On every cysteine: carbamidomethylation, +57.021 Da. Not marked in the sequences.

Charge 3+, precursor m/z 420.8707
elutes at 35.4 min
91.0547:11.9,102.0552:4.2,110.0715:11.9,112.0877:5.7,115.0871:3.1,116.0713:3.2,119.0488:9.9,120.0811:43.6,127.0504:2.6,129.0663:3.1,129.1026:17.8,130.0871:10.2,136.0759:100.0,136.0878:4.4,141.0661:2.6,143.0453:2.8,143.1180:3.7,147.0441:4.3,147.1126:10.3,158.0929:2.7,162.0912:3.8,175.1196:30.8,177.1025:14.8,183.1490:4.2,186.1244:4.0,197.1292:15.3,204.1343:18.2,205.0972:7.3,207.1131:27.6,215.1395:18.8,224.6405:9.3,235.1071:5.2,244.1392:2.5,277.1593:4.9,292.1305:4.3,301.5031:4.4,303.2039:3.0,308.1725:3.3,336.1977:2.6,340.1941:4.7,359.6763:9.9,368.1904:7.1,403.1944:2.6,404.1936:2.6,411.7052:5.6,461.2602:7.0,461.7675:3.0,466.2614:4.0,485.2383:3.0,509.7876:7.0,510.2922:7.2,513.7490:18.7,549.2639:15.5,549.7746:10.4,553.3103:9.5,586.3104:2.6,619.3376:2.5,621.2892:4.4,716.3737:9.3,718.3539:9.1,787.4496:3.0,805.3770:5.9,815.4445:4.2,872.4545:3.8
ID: YAGFSPCFRR [0.99]
Mods: only the fixed ones
Calculated mass: 1259.5870 Da
Precursor mass error: +2.6 ppm
Bonds covered: 6 of 9
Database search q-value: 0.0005
Neutral mass: 1259.590 Da
Order not fixed by the main ion series: P6-R9
Annotation: y(1) 175.12 | y(5)(2+) 368.19 | y(6)(2+) 411.71 | y(7)(2+) 485.24 | y(8)(2+) 513.75 | y(9)(2+) 549.26 | b(2) 235.11 | b(3) 292.13 | y(1)-17 158.09 | y(3)-17 461.26 | y(4)-17 621.29 | y(5)-17 718.35 | y(5)-17(2+) 359.68 | y(6)-17 805.38 | y(6)-17(2+) 403.19 | a(2) 207.11 | int. AG 129.07 | int. GF-28 177.10 | int. GF 205.10 | Imm-R-17 112.09 | Imm-F 120.08 | Imm-Y 136.08

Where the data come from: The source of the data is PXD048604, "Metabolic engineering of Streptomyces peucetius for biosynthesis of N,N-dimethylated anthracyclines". Sample organism: Streptomyces peucetius subsp. caesius. The sample was digested using trypsin. MS instrument: Q Exactive HF | fragmentation: HCD.